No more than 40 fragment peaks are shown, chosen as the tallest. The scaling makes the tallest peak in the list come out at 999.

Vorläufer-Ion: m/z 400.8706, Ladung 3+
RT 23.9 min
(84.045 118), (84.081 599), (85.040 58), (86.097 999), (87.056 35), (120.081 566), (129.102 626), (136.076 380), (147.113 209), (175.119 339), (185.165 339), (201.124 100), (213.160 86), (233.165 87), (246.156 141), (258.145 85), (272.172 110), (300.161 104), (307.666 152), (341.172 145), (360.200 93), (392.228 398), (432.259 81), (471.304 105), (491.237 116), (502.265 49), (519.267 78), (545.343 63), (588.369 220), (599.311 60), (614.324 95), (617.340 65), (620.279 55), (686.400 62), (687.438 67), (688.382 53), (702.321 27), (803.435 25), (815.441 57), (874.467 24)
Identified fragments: 84.05 -> Imm-E-H2O, 84.08 -> Imm-K-NH3, 86.10 -> Imm-L/I, 87.06 -> Imm-N, 175.12 -> y(1), 246.16 -> y(2), 360.20 -> y(3), 491.24 -> y(4), 620.28 -> y(5)
Peptide call: KHAMLEMNAR
Estimated confidence: almost certain, 99%
Alternatives: n/a
Mods: none | Elemental formula: C49H85N17O14S2 | Error: -0.3 ppm | Explained intensity: 35% | Residues the ladder does not order: K1-L5

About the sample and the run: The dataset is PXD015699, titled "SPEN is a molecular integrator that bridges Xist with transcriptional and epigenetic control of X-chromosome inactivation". Species: Mus musculus. The digest was prepared with trypsin. The measurements used Q Exactive HF-X as the mass spectrometer and HCD for fragmentation.